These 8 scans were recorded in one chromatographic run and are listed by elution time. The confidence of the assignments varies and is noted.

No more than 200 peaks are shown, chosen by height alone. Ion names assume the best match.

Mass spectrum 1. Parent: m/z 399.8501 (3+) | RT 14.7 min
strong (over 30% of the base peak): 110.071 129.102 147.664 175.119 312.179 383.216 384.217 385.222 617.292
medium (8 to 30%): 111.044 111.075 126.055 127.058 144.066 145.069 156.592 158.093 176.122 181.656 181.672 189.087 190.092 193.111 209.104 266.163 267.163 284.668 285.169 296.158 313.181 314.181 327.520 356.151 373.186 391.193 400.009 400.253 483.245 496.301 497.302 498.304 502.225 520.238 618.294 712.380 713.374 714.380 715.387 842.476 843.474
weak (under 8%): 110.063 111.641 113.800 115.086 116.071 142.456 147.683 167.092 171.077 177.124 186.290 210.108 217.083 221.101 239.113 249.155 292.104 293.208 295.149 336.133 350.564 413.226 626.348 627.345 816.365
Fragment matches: nothing assigned
Sequence: no reliable match
Neutral mass: 1196.528 Da

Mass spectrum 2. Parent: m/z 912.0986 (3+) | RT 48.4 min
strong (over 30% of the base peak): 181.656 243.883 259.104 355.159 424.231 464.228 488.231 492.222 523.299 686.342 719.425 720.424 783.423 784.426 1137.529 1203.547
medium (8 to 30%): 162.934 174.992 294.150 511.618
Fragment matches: nothing assigned
Sequence: no peptide assigned
Neutral mass: 2733.274 Da

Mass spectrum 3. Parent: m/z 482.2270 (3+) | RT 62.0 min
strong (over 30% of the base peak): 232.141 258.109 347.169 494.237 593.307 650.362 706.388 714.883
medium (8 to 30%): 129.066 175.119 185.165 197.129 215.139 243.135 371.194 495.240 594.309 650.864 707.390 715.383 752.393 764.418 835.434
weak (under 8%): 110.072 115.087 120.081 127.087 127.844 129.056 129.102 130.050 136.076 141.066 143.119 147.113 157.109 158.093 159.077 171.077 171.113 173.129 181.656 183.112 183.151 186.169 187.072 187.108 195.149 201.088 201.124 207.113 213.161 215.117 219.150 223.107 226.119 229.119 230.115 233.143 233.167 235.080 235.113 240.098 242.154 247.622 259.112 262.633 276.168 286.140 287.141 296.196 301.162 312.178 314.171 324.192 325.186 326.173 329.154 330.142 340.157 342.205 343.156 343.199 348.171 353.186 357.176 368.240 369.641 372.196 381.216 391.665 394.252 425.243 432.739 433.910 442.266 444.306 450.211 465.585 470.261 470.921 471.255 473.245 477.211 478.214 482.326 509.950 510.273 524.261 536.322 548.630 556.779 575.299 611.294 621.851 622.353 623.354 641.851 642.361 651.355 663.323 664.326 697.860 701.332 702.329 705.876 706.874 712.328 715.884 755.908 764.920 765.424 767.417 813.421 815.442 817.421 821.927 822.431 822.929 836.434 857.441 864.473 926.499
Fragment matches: nothing assigned
Sequence: not identified
Neutral mass: 1443.659 Da

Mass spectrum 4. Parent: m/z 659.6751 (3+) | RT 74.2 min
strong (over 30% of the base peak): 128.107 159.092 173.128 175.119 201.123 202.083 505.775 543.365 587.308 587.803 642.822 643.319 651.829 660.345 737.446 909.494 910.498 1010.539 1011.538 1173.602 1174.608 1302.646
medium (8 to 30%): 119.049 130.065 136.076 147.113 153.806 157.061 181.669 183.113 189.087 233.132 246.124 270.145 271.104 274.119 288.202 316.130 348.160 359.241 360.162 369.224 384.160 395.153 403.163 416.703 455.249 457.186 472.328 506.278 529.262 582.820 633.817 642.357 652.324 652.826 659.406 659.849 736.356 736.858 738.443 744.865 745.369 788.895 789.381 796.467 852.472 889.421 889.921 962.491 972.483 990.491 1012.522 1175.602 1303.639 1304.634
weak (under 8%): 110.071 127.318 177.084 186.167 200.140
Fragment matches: nothing assigned
Sequence: unassigned
Neutral mass: 1976.003 Da
Seems to contain ions of: VTSNSWEYTGDGHALALR (3+), giving y1 175.12, b2 201.12, y2 288.20, y3 359.24, y4 472.33, y5 543.37, y7 737.45, y8 852.47, y9 909.49, y10 1010.54, y11 1173.60, y12 1302.65

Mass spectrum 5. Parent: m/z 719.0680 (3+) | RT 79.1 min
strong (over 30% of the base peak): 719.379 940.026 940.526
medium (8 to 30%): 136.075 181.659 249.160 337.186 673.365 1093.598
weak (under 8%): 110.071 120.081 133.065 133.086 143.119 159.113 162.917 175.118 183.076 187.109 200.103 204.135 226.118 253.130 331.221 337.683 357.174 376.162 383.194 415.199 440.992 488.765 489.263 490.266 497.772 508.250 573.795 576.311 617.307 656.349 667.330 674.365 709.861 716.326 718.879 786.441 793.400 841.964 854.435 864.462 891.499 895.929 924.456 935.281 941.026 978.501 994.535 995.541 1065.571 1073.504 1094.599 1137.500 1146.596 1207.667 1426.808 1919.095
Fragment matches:
imm Y: 136.08
internal VS-CO: 159.11
y1: 175.12
internal VS: 187.11
a2: 249.16
y7²⁺: 337.19
internal PPST: 383.19
b9-NH3²⁺: 497.77
y6: 576.31
y7: 673.37
y7 13C: 674.37
y8: 786.44
y17²⁺: 841.96
y18²⁺: 891.50
y19²⁺: 940.03
y19²⁺ 13C: 940.53
y19²⁺ 13C2: 941.03
b9-NH3: 994.54
b9-NH3 13C: 995.54
Sequence: YIPVTRPPSTSAVIPAVSGSR (90%)
Monoisotopic mass: 2154.1797 Da | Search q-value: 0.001 | Neutral mass: 2154.182 Da

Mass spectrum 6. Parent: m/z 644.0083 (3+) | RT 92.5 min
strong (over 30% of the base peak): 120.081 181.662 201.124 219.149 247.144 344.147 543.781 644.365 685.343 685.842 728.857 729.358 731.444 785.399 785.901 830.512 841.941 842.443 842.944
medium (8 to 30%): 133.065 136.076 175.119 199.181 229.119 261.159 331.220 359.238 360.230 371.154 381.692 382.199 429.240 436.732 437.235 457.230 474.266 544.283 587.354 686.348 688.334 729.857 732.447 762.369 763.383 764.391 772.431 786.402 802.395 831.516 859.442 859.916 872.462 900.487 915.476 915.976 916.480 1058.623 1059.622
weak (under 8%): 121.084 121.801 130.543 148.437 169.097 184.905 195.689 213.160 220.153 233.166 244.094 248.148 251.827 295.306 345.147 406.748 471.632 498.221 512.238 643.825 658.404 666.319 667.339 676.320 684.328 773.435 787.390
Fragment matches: nothing assigned
Sequence: none found
Neutral mass: 1929.003 Da

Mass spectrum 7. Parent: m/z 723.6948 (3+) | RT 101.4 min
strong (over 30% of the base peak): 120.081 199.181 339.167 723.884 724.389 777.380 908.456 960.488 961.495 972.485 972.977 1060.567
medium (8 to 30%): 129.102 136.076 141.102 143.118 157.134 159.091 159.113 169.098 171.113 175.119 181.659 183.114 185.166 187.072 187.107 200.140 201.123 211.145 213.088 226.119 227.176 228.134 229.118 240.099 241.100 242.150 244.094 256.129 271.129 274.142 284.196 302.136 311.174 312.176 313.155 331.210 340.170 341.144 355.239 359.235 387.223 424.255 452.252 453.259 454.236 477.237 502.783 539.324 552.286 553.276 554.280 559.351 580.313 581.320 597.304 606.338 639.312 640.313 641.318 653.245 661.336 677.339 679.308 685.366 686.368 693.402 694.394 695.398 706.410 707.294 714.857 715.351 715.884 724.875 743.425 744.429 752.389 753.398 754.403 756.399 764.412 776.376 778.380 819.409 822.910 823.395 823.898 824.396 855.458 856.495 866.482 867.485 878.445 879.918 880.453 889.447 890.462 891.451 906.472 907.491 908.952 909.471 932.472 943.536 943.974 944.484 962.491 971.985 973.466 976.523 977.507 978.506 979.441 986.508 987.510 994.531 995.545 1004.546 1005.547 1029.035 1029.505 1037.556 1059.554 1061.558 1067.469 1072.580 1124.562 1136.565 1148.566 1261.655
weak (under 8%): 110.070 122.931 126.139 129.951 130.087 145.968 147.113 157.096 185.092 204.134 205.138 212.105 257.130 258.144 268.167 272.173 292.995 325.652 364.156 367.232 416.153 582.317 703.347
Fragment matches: nothing assigned
Sequence: unknown
Neutral mass: 2168.063 Da
Seems to contain ions of: LLGAGITSDAFHMVAPAADGVR (3+), giving y1 175.12, b2 227.18, b3 284.20, y3 331.21, y7 685.37, y8 756.40, y10 986.51

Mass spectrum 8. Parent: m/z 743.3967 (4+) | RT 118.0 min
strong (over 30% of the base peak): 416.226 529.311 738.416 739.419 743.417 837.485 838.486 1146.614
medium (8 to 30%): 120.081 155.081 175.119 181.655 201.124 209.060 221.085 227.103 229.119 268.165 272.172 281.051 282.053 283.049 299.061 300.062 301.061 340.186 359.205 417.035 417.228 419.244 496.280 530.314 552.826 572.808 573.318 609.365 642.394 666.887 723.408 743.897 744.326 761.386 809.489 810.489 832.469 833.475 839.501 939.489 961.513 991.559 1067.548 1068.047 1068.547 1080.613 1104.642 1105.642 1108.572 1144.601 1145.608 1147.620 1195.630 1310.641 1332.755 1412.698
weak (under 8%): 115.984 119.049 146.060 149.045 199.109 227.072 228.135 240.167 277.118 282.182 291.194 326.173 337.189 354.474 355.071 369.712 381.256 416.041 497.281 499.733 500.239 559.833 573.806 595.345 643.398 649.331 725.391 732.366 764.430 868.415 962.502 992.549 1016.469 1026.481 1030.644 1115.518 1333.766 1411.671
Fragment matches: nothing assigned
Sequence: no confident match
Neutral mass: 2969.558 Da

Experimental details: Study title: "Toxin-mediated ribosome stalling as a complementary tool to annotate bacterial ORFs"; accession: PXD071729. Organism: Mycobacterium tuberculosis H37Rv. Digestion: trypsin. Mass spectrometer used: Orbitrap Eclipse.